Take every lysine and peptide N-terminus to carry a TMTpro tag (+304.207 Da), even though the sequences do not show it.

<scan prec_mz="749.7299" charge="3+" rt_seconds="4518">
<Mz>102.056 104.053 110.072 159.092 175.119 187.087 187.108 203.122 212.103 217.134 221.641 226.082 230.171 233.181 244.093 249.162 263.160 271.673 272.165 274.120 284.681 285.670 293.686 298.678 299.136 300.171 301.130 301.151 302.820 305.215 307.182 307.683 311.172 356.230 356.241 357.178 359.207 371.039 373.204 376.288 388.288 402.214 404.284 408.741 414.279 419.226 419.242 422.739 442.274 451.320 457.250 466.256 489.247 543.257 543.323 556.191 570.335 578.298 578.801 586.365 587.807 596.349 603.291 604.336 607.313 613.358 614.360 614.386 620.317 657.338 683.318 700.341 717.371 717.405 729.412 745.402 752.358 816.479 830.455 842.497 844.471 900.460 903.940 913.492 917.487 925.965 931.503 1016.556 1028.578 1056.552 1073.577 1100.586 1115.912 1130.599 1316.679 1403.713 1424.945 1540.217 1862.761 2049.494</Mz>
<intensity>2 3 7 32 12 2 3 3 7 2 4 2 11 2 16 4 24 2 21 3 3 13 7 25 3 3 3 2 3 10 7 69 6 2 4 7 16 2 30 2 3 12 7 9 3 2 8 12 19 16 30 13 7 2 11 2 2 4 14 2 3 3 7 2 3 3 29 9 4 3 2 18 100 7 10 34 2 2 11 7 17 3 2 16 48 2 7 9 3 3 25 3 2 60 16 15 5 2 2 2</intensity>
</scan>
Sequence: HTAMVSWGGVSIPNSPFR (high)
PTMs: only the fixed ones
Molecular formula: C95[13C]7H156N26[15N]2O27S
Share of listed intensity explained: 78%
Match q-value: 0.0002
Protein: Filamin-A (Flna, Q8BTM8)
Location: 743-760
Organism: Mus musculus
Annotation: y1 at 175.119; y3 at 419.242; y5 at 620.317; y6 at 717.371; y7 at 830.455; y8 at 917.487; y9 at 1016.556; y10 at 1073.577; y11 at 1130.599; y12 at 1316.679; y13 at 1403.713; b1 at 442.274; b1 2+ at 221.641; b2 at 543.323; b2 2+ at 272.165; b3 at 614.360; b3 2+ at 307.683; b4 at 745.402; b4 2+ at 373.204; b5 at 844.471; b5 2+ at 422.739; b6 at 931.503; b6 2+ at 466.256; b8 2+ at 587.807; y3-NH3 at 402.214; y4-NH3 at 489.247; y5-NH3 at 603.291; y6-NH3 at 700.341; y8-NH3 at 900.460; y10-NH3 at 1056.552; b2-H2O 2+ at 263.160; b3-H2O at 596.349; b3-H2O 2+ at 298.678; b6-H2O at 913.492; b6-H2O 2+ at 457.250; b8-H2O 2+ at 578.801; b9-H2O 2+ at 607.313; a1 at 414.279; a3 at 586.365; a4 at 717.405; a5 at 816.479; int. VS at 187.108; int. PN at 212.103; int. SW at 274.120; int. PNS at 299.136; int. WGG at 301.130; int. GGVS at 301.151; int. PNSPF at 543.257; M immonium at 104.053; H immonium at 110.072; W immonium at 159.092; tag ion at 305.215

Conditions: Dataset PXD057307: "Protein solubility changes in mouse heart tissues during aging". The biological material was derived from Mus musculus. The enzyme used for digestion was trypsin. Run on Q Exactive HF, fragmented with HCD.